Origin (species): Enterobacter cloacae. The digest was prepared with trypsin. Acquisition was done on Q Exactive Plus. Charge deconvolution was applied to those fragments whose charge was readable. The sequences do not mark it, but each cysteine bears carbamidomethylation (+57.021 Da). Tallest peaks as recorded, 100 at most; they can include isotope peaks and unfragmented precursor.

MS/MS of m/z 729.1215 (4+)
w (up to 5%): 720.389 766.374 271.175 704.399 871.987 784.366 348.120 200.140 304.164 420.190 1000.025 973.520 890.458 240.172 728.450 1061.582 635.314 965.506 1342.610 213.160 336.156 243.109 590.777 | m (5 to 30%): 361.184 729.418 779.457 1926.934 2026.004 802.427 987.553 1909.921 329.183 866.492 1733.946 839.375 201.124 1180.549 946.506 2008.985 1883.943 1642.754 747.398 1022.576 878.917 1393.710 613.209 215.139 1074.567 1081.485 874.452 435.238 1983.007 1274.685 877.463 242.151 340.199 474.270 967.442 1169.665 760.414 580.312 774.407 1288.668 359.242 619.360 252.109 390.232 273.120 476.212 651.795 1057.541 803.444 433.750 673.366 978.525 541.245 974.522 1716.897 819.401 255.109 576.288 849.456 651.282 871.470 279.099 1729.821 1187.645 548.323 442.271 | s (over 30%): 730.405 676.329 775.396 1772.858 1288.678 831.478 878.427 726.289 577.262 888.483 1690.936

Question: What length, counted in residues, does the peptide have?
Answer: 25 residues long.

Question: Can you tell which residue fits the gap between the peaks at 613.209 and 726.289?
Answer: The gap equals 113.080 and corresponds to leucine or isoleucine (L/I), which has a residue mass of 113.084.

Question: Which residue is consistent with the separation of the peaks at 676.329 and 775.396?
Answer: Spacing 99.067 -> valine (V), residue mass 99.068.

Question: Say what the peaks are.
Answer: 304.164 y2, 361.184 y3, 476.212 y4, 577.262 y5, 676.329 y6, 775.396 y7, 888.483 y8, 987.553 y9, 1733.946 y15, 252.109 b2, 613.209 b5, 726.289 b6, 839.375 b7, 420.190 b7 2+, 967.442 b8, 1081.485 b9, 541.245 b9 2+, 1180.549 b10, 590.777 b10 2+, 1642.754 b14, 878.427 b15 2+, 1926.934 b16, 2026.004 b17, 871.470 y8-NH3, 1716.897 y15-NH3, 965.506 y17-NH3 2+, 1909.921 b16-NH3, 2008.985 b17-NH3, 201.124 internal VT, 213.160 internal VI, 242.151 internal LQ, 243.109 internal QN, 576.288 internal PNHNI, 747.398 internal PNHNIK[Carbamyl]

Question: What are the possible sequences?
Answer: HNMDDILQNVPNHNIK[Carbamyl]VIVVTDGER, highly likely, 90%

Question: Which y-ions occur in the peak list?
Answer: y2, y3, y4, y5, y6, y7, y8, y9 and y15.

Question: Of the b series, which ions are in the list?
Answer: b2, b5, b6, b7, b8, b9, b10, b14, b15, b16 and b17.

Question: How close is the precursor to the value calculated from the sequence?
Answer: Calculation gives m/z 729.1213, hence an error of +0.2 ppm.